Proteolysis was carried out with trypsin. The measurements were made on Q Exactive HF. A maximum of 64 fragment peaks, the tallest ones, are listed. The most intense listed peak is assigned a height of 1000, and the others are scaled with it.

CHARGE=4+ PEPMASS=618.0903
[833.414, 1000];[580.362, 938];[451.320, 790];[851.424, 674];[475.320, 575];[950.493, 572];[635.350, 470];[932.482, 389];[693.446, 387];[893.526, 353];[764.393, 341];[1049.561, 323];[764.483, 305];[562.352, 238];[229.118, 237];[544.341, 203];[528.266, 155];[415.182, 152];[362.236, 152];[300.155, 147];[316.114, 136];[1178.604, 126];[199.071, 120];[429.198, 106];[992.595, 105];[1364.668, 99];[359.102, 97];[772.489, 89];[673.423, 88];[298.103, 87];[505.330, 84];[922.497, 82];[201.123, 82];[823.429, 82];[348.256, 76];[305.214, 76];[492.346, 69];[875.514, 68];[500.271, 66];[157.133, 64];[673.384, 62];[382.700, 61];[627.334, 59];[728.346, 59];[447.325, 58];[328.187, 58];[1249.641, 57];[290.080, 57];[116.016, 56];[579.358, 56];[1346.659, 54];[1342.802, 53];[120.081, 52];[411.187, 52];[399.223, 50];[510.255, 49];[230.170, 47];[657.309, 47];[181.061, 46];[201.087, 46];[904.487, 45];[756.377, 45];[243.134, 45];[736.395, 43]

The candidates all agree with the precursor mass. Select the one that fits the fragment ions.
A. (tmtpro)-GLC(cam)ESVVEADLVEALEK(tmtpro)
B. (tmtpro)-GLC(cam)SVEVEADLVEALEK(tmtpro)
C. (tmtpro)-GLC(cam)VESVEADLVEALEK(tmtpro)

Which one? A, (tmtpro)-GLC(cam)ESVVEADLVEALEK(tmtpro).

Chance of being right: 0.99
Peak identities:
int(EA)	201.087
int(VE-CO)	201.123
int(VE)	229.118
int(LE)	243.134
int(C(cam)E)	290.080
int(EAD-H2O)	298.103
int(VEA)	300.155
tag ion	305.214
int(EAD)	316.114
int(VVE)	328.187
b1	362.236
int(VVEA)	399.223
int(VEAD)	415.182
int(EADL)	429.198
a2	447.325
y1	451.320
b2	475.320
y7-H2O^2+	544.341
y2-H2O	562.352
y2	580.362
b3	635.350
y3	693.446
a4	736.395
b4	764.393
y4	764.483
a5	823.429
b5-H2O	833.414
b5	851.424
y5-H2O	875.514
y5	893.526
a6	922.497
b6-H2O	932.482
b6	950.493
y6	992.595
b7	1049.561
b8	1178.604
b9	1249.641
b10-H2O	1346.659
b10	1364.668